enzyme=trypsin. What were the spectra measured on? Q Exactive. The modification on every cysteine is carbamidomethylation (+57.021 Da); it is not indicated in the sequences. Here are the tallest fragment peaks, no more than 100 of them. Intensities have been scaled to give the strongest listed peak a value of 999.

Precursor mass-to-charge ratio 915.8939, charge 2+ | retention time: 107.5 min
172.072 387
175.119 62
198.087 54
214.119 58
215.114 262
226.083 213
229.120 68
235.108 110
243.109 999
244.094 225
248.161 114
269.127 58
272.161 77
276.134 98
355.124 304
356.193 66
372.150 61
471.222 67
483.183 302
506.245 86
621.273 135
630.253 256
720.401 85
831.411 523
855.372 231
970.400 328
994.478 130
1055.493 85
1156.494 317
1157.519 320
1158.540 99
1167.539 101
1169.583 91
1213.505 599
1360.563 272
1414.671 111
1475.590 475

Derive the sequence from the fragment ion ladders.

At charge 2+, a precursor m/z of 915.8939 gives a neutral mass of 1829.773 Da.

Series: y; read from: C-terminus; start: water plus a proton (19.018):
y2 248.161: +229.143 = a gap, perhaps K + T
y4 506.245: +258.084 = a gap consistent with E + E
y5 621.273: +115.028 = D
y7 855.372: +234.099 = a gap, perhaps A + Y, or F + S, or H + P
y8 970.400: +115.028 = D
y9 1156.494: +186.094 = W
y10 1213.505: +57.011 = G
y11 1360.563: +147.058 = F
y12 1475.590: +115.027 = D
Beyond the last y ion, up to the whole peptide (MH+): 355.19 = residues left unassigned

b-ion ladder, read starting at the N-terminus, from a single proton (1.007):
b2 172.072: +171.065 = a gap, perhaps G + N
b3 243.109: +71.037 = A
b4 356.193: +113.084 = L/I
b5 471.222: +115.029 = D

So far the sequence reads <171.065>ALDFGWD<234.099>D<258.084><229.143>, with masses in place of the unread parts. L is written for L/I.

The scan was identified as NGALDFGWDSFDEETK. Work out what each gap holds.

Gap 171.065 -> NG (171.064)
Gap 234.099 -> SF (234.100)
Gap 258.084 -> EE (258.085)
Gap 229.143 -> TK (229.143)
Its calculated mass is 1829.774 Da, and the precursor gives 1829.773.

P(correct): 99%
Assignments: 248.16 (y2+), 506.25 (y4+), 621.27 (y5+), 855.37 (y7+), 970.40 (y8+), 1156.49 (y9+), 1213.51 (y10+), 1360.56 (y11+), 1475.59 (y12+), 172.07 (b2+), 243.11 (b3+), 356.19 (b4+), 471.22 (b5+), 226.08 (b3-NH3+), 215.11 (a3+), 229.12 (internal-LD), 235.11 (internal-SF)